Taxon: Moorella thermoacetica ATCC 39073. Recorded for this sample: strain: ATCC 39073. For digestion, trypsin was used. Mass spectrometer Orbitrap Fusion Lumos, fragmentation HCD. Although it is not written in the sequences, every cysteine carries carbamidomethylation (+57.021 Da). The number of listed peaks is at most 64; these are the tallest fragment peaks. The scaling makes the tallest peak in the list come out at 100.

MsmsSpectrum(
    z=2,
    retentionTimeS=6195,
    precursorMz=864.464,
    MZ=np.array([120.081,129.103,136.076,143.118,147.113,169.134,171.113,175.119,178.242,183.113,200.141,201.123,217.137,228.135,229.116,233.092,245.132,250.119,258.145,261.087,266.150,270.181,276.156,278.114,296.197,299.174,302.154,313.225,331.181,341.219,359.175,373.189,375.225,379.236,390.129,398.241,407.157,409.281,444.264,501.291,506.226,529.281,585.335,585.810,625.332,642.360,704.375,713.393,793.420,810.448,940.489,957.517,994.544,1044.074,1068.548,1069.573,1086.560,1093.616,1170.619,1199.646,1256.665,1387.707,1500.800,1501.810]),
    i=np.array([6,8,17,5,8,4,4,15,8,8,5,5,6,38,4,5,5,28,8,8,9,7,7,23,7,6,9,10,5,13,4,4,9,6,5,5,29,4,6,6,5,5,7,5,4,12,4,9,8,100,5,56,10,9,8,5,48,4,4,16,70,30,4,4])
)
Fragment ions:
  175.12 y1
  585.34 y5
  713.39 y7
  810.45 y8
  957.52 y9
  1199.65 y11
  1256.67 y12
  1387.71 y13
  1500.80 y14
  228.14 b3
  341.22 b4
  529.28 b6
  642.36 b7
  1086.56 b11
  625.33 y6-NH3
  793.42 y8-NH3
  940.49 y9-NH3
  1068.55 b11-H2O
  200.14 a3
  313.23 a4
  143.12 GL-CO internal
  171.11 GL internal
  217.14 LM-CO internal
  245.13 LM internal
  270.18 GVL internal
  302.15 LMG internal
  373.19 FPAG internal
  120.08 imm. F
  1501.81 y14 isotope
Candidates:
1) AGVLMGLEFPAGPALER (prob. 0.99)
Mods: none; Elemental formula: C78H126N20O22S; Monoisotopic mass: 1726.9076 Da; Share of listed intensity explained: 64%; Bonds covered: 11 of 16; Precursor neutral mass: 1726.913 Da; Order taken from the database: A1-V3, P13-E16